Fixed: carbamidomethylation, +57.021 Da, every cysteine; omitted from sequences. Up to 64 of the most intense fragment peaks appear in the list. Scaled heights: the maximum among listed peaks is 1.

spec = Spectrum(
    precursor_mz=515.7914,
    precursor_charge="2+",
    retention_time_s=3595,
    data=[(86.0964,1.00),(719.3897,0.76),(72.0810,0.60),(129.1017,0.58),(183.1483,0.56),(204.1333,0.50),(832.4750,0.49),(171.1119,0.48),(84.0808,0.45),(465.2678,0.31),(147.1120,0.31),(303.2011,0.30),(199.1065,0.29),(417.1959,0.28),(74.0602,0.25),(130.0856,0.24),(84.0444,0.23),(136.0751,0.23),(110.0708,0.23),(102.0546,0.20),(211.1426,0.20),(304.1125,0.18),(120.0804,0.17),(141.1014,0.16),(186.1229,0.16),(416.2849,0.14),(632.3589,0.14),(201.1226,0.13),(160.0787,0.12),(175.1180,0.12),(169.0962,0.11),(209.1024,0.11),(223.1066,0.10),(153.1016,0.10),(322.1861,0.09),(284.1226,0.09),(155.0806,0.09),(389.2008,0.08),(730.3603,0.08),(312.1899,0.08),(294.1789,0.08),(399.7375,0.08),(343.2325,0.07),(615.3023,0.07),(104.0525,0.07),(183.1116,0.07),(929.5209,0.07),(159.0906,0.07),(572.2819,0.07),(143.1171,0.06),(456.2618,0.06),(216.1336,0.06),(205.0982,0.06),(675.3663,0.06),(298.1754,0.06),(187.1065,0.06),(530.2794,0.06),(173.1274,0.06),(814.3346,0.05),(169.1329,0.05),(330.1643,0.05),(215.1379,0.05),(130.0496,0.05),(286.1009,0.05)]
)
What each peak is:
147.1120: y1
204.1333: y2
303.2011: y3
416.2849: y4
632.3589: y6
719.3897: y7
832.4750: y8
929.5209: y9
465.2678: y9 2+
199.1065: b2
312.1899: b3
129.1017: y1-H2O
130.0856: y1-NH3
186.1229: y2-H2O
187.1065: y2-NH3
456.2618: y9-H2O 2+
294.1789: b3-H2O
74.0602: a1
171.1119: a2
173.1274: internal LS-CO
183.1116: internal LS-H2O
183.1483: internal PL-CO
201.1226: internal LS
211.1426: internal PL
286.1009: internal STD-H2O
298.1754: internal PLS
304.1125: internal STD
330.1643: internal TDI
417.1959: internal LSTD
72.0810: Imm-V
84.0808: Imm-K-NH3
86.0964: Imm-L/I
Possible sequences:
* TPLSTDIVGK - firm
Modifications: none | Monoisotopic mass: 1029.5706 Da | Mass error: -2.3 ppm | From protein: Alanine--glyoxylate aminotransferase 2, mitochondrial (MEDL_64462, A0A8S3VH07) | Organism: Mytilus edulis | Stretches of unproven order: T5-D6

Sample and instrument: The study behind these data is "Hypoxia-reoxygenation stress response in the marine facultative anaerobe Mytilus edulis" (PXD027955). Taxon: Mytilus edulis. The sample: material: digestive gland mitochondria; extract: phosphoprotein enrichment; treatment: normoxic control. The digest was prepared with trypsin. What were the spectra measured on? Q Exactive.